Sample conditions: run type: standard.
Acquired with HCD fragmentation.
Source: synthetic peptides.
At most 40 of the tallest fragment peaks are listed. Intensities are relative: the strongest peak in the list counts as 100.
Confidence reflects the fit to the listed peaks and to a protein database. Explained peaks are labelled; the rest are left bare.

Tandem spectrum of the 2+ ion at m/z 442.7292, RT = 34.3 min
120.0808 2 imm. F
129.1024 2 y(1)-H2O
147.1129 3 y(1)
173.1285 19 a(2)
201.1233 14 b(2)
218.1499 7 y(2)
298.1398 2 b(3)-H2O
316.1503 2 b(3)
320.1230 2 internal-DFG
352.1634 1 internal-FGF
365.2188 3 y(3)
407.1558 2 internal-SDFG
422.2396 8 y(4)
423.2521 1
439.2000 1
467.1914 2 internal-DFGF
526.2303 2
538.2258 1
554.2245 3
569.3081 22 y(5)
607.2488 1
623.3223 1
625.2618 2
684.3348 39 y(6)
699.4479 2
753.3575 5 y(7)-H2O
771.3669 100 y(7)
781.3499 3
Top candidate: ISDFGFAK
Confidence: firm
Chemical formula: C42H61N9O12
Precursor error: -0.1 ppm
Bond coverage: 7 of 7
Order taken from the database: none